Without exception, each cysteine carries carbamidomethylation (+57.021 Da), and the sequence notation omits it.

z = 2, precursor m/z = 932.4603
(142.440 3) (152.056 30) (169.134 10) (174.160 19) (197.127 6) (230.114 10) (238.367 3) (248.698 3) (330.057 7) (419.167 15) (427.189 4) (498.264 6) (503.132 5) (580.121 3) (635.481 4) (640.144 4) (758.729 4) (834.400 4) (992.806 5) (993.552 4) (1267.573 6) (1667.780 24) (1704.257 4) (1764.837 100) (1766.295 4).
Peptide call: VPPFGVAQDAETAFSEAK
Certainty: 60%
Other possibilities: none of these (40%)
Observed mass: 1862.906 Da
Fragment ions:
  1267.573 y12
  1667.780 y16
  834.400 y16^2
  1764.837 y17
  197.127 b2
  498.264 b5
  169.134 a2

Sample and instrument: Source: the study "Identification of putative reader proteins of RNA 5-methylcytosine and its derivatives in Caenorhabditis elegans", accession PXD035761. Sample origin: Caenorhabditis elegans. The sample: material: whole worm lysate, RNA bait pulldown; time: gravid adult; medium: NGM plates with E. coli HB101. The protein sample was treated with trypsin for digestion. Source instrument: Q Exactive. Fragment peaks have been charge-reduced to 1+ wherever their charge could be determined.